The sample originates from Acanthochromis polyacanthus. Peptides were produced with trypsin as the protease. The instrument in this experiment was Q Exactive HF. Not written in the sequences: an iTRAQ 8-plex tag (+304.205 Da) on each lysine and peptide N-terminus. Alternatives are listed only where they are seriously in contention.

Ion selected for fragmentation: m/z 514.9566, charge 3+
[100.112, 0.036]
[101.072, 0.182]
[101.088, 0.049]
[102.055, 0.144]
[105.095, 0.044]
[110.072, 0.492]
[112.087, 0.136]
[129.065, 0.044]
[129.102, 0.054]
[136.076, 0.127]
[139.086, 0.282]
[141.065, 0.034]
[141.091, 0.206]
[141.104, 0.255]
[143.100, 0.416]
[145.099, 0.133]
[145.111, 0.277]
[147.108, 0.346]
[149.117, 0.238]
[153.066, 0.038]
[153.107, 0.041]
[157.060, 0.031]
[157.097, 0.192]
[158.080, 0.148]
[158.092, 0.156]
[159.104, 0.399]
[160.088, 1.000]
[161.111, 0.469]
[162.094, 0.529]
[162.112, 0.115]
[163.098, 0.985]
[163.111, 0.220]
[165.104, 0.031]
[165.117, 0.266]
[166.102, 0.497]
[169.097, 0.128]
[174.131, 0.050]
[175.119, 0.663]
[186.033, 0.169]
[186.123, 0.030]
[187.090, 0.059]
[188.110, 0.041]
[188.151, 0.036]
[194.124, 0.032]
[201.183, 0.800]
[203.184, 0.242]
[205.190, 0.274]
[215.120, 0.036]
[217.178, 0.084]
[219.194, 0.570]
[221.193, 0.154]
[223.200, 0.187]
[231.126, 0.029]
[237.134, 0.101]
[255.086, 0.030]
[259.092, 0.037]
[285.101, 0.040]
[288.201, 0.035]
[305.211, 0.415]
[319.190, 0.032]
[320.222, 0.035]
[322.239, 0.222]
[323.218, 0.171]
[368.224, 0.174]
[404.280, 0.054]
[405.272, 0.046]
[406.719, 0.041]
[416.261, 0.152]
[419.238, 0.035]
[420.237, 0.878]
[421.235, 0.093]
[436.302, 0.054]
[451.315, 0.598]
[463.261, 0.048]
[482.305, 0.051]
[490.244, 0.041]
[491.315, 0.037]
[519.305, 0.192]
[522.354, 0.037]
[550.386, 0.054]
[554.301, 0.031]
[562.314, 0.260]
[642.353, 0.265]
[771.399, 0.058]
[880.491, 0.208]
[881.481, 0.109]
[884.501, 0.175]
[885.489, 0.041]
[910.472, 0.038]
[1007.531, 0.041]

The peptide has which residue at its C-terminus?
That is arginine (R).

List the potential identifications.
1) DVPREPEQLR 99%

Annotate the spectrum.
b1 (420.237), y1 (175.119), cleaved tag (305.211), y5 (642.353), y9^2+ (562.314), b2 (519.305), Q immonium (101.072), y1-NH3 (158.092), y3 (416.261), E immonium (102.055), R-NH3 immonium (112.087), y6 (771.399), y8-NH3 (1007.531), y7-NH3 (910.472), a2 (491.315), y2 (288.201)

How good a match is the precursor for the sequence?
Calc. m/z 514.9562, error +0.7 ppm.

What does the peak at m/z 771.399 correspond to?
The signal at m/z 771.399 is annotated y6: the last 6 residues (EPEQLR), charge 1+.

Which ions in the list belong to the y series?
y1, y2, y3, y5, y6 and y9.

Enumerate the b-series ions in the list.
b1 and b2.